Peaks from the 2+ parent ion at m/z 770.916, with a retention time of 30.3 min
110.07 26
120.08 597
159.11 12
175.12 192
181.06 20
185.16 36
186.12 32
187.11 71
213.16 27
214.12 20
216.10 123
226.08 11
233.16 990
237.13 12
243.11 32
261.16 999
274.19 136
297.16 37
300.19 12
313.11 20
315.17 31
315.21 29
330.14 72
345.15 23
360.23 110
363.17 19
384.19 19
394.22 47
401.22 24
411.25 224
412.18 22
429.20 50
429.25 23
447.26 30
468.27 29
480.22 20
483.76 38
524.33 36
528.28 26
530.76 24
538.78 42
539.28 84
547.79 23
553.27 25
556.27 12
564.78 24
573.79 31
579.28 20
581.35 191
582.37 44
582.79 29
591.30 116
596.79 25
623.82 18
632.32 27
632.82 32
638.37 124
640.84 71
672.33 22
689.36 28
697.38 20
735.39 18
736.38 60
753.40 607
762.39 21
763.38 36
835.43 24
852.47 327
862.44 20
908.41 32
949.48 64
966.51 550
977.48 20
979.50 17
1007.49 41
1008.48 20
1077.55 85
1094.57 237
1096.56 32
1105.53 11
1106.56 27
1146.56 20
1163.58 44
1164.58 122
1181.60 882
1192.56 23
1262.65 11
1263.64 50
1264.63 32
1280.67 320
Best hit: FLVSQNVD[+57.0215]GLHVR
How sure: 70%
Peak annotations:
- 175.12: y1
- 274.19: y2
- 411.25: y3
- 524.33: y4
- 581.35: y5
- 753.40: y6
- 852.47: y7
- 966.51: y8
- 483.76: y8++
- 1094.57: y9
- 547.79: y9++
- 1181.60: y10
- 591.30: y10++
- 1280.67: y11
- 640.84: y11++
- 697.38: y12++
- 261.16: b2
- 360.23: b3
- 447.26: b4
- 689.36: b6
- 394.22: y3-NH3
- 735.39: y6-H2O
- 736.38: y6-NH3
- 835.43: y7-NH3
- 949.48: y8-NH3
- 1077.55: y9-NH3
- 538.78: y9-H2O++
- 539.28: y9-NH3++
- 1163.58: y10-H2O
- 1164.58: y10-NH3
- 582.79: y10-NH3++
- 1262.65: y11-H2O
- 1263.64: y11-NH3
- 632.32: y11-NH3++
- 429.25: b4-H2O
- 672.33: b6-NH3
- 233.16: a2
- 762.39: p-NH3++
- 159.11: internal-VS-CO
- 185.16: internal-LV-CO
- 186.12: internal-NV-CO
- 187.11: internal-VS
- 213.16: internal-LV
- 214.12: internal-NV
- 216.10: internal-SQ
- 237.13: internal-HV
- 243.11: internal-QN
- 297.16: internal-VSQ-H2O
- 300.19: internal-LVS
- 315.17: internal-VSQ
- 330.14: internal-SQN
- 480.22: internal-D[+57.0215]GLH
- 110.07: immonium H
- 120.08: immonium F
- 632.82: y11-NH3++ isotope

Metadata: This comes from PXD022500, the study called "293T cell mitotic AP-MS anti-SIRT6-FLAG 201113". Sampled organism(s): Homo sapiens. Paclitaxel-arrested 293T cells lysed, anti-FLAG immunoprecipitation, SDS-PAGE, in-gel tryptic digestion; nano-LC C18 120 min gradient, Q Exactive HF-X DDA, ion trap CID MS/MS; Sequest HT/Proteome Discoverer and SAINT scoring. Recorded for this sample: strain: HEK293T; material: cells; treatment: paclitaxel (mitotic arrest); time: mitosis; medium: DMEM with 10% fetal bovine serum; extract: anti-FLAG immunoprecipitation, in-gel digest. Digestion of the proteins employed trypsin. Peptides were fragmented with HCD.